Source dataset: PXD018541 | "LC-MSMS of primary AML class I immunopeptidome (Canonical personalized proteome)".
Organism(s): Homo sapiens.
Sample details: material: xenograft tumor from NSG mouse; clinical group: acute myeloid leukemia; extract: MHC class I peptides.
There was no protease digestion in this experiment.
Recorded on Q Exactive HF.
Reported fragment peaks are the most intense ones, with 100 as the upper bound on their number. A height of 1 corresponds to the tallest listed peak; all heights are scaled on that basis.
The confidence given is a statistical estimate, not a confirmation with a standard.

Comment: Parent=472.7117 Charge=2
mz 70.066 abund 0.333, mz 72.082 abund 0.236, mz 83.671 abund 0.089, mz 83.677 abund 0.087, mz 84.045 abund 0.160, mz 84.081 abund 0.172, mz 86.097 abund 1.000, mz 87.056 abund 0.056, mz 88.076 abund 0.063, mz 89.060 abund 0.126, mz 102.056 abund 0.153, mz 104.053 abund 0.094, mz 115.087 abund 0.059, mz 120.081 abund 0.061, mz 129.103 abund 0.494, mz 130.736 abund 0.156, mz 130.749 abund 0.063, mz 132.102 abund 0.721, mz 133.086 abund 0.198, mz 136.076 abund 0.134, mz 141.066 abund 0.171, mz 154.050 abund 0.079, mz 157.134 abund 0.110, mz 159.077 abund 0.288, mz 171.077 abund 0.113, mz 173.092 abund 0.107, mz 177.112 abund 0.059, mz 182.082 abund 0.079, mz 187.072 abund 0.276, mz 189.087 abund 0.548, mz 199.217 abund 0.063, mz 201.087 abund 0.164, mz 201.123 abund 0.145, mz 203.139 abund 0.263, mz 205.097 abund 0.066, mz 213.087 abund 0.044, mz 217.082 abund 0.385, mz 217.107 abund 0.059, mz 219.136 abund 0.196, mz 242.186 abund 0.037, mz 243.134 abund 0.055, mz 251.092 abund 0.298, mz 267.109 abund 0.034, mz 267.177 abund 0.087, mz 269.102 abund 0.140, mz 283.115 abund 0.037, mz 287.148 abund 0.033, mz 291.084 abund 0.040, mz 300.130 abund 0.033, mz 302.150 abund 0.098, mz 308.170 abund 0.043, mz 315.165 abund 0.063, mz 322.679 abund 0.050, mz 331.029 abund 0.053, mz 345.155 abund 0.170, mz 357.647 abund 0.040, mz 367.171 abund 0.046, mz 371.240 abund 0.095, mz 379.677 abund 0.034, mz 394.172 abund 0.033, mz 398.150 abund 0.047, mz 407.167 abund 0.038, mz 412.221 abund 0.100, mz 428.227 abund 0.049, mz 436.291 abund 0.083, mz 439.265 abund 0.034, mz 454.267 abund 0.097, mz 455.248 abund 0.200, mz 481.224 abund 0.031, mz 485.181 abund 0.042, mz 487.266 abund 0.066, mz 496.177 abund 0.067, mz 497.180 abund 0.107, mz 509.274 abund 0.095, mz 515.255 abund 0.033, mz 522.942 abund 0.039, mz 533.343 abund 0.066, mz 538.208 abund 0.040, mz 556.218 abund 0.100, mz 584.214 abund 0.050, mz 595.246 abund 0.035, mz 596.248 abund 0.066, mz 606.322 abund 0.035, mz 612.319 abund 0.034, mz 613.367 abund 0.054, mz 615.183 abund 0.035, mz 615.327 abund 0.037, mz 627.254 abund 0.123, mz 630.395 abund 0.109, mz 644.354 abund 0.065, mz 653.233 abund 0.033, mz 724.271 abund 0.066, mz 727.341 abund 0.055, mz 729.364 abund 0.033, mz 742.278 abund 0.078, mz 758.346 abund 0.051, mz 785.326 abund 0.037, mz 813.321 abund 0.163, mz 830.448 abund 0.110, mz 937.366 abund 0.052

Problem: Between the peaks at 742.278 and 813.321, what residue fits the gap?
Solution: The match is alanine (A): gap 71.043, residue mass 71.037.

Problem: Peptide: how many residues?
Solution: 9 residues in total.

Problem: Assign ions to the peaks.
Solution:
132.10: y1+
203.14: y2+
758.35: y7+
379.68: y7++
187.07: b2+
584.21: b5+
742.28: b7+
813.32: b8+
407.17: b8++
653.23: b6-H2O+
724.27: b7-H2O+
159.08: a2+
556.22: a5+
785.33: a8+
367.17: int HSAA
398.15: int MEH
485.18: int MEHS
84.05: imm(E-H2O)
86.10: imm(L/I)
102.06: imm(E)
104.05: imm(M)

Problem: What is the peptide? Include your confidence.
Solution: {"GEMEHSAAL": "good, 90%"}

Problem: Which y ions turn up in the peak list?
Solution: y1, y2 and y7.